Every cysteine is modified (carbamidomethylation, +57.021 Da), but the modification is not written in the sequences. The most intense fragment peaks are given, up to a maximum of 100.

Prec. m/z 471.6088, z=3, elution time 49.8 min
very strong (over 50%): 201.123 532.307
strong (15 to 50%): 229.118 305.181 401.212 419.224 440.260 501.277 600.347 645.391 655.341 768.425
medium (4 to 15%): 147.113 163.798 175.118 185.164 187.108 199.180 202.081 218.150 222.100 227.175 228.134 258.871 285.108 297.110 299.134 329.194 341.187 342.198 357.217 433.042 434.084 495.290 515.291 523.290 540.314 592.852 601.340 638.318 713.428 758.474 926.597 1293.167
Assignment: DIKPSNLLINSAK
ID confidence: 99%
Modifications: none | Bonds covered: 8 of 12 | Neutral mass: 1411.805 Da
Explained peaks: y1 147.113; internal-LL-CO 199.180; a2 201.123; internal-SN 202.081; y2 218.150; internal-LL 227.175; internal-NL 228.134; b2 229.118; internal-PSN 299.134; y3 305.181; y4-H2O 401.212; y4 419.224; b5-H2O 523.290; y5 532.307; y11 2+ 592.852; b6-NH3 638.318; y6 645.391; b6 655.341; y7 758.474; b7 768.425

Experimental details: This sample is of Arabidopsis thaliana origin. Proteolysis: trypsin.